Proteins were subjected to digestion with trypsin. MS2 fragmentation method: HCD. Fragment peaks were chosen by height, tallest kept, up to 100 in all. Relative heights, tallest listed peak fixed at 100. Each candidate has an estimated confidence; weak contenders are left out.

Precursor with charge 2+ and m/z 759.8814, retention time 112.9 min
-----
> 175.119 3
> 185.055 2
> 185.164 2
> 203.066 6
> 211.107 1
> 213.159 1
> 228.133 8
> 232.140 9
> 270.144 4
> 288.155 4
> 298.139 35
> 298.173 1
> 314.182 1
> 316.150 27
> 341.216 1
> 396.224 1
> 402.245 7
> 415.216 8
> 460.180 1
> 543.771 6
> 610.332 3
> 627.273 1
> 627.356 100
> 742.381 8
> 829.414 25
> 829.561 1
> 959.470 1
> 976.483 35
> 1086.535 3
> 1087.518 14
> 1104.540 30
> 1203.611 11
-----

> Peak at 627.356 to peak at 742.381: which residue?
They sit 115.025 apart, and that matches aspartate (D) (residue mass 115.027).

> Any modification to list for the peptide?
No reportable modification.

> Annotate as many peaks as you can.
627.36 (y6) | 976.48 (y9) | 298.14 (b3-H2O) | 1104.54 (y10) | 316.15 (b3) | 829.41 (y8) | 1087.52 (y10-NH3) | 1203.61 (y11) | 232.14 (y2) | 742.38 (y7) | 415.22 (b4) | 228.13 (internal-VQ) | 402.25 (y4) | 203.07 (b2) | 543.77 (y10-H2O 2+) | 288.16 (a3) | 1086.54 (y10-H2O) | 175.12 (y1) | 610.33 (y6-NH3) | 185.06 (b2-H2O) | 185.16 (internal-IV-CO) | 213.16 (internal-IV) | 341.22 (internal-IVQ) | 396.22 (internal-PQGL)

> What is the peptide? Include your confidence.
DSIVQFSDPQGLGR
ID confidence: 99%
Not ruled out: none

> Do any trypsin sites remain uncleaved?
Count: 0.